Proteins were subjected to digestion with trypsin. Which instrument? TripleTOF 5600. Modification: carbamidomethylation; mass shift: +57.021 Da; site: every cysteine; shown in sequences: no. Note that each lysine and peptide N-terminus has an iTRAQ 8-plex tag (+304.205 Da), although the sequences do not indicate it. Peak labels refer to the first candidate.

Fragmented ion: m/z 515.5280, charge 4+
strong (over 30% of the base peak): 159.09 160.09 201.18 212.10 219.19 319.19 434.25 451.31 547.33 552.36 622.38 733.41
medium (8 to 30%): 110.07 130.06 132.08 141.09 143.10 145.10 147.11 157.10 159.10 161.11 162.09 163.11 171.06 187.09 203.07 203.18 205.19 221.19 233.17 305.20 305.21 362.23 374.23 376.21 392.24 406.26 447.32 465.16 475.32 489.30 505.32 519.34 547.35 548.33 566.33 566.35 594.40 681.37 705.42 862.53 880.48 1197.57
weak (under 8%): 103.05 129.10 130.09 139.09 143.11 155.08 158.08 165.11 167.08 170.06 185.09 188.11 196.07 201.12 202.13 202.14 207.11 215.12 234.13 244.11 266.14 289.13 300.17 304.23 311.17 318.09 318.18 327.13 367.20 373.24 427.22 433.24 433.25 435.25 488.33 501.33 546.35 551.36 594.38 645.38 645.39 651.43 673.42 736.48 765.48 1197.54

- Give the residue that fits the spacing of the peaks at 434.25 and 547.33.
  A residue mass of 113.08, that of leucine or isoleucine (L/I), matches the observed gap of 113.08.

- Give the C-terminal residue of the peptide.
  Residue: lysine (K).

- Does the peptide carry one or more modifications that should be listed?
  No reportable modification.

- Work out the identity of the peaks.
  434.25 -> b1+; 451.31 -> y1+; 159.09 -> imm(W); 547.33 -> b2+; 552.36 -> y2+; 733.41 -> b3+; 305.21 -> whole tag; 519.34 -> a2+; 374.23 -> y4-H2O++; 406.26 -> a1+; 705.42 -> a3+; 465.16 -> int. FSDD; 880.48 -> b4+; 862.53 -> y5+; 1197.57 -> b7+; 311.17 -> int. PNV; 318.09 -> int. SDD; 765.48 -> y4+; 651.43 -> y3+

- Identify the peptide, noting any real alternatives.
  ELWFSDDPNVTK
Confidence: high, 99%

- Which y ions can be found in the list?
  y1, y2, y3, y4 and y5.

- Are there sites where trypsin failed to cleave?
  Zero missed sites.

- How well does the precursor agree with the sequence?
  Error in ppm: -2.6 (calculated m/z 515.5294).